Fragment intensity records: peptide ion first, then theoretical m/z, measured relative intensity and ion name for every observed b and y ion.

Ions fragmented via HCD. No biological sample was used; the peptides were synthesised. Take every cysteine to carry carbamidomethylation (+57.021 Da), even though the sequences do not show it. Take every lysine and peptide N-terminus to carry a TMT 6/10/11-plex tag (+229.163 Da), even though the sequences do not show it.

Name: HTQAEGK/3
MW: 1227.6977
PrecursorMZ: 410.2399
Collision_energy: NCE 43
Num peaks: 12
184.118 599 b1++
188.642 10 y1++
217.152 50 y2++
234.642 130 b2++
298.671 80 b3++
367.229 999 b1
376.276 350 y1
433.297 789 y2
468.277 250 b2
562.340 240 y3
596.335 70 b3
633.377 140 y4

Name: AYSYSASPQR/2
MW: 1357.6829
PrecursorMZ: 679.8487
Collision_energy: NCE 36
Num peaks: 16
175.119 639 y1
301.207 649 b1
400.230 260 y3
464.271 330 b2
487.262 120 y4
551.303 240 b3
558.299 80 y5
645.331 220 y6
714.366 320 b4
801.398 490 b5
808.395 200 y7
872.435 539 b6
895.427 480 y8
959.467 999 b7
1058.490 659 y9
1184.578 260 b9

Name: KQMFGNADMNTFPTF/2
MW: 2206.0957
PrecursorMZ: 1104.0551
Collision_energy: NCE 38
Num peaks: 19
166.086 30 y1
267.134 170 y2
364.187 200 y3
511.255 30 y4
587.428 140 b1
618.352 110 b7++
675.866 999 b8++
715.487 110 b2
741.386 180 b9++
798.407 330 b10++
846.527 90 b3
848.931 40 b11++
993.596 60 b4
1050.617 40 b5
1164.660 80 b6
1235.697 20 b7
1350.724 120 b8
1481.765 10 b9
1595.807 30 b10

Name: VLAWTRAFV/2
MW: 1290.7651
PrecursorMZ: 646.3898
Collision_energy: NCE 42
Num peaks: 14
118.086 50 y1
265.155 180 y2
329.239 869 b1
442.323 579 b2
478.798 330 b6++
492.293 130 y4
513.360 999 b3
587.850 40 b8++
593.341 110 y5
699.439 430 b4
779.420 130 y6
800.487 210 b5
850.457 210 y7
963.541 400 y8

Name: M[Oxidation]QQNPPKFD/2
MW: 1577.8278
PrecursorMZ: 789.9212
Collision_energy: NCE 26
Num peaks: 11
377.206 130 b1
505.264 80 b2
633.323 130 b3
649.868 240 b7++
723.402 589 b8++
735.424 180 y4
747.366 689 b4
832.477 999 y5
946.520 210 y6
1074.578 70 y7
1202.637 120 y8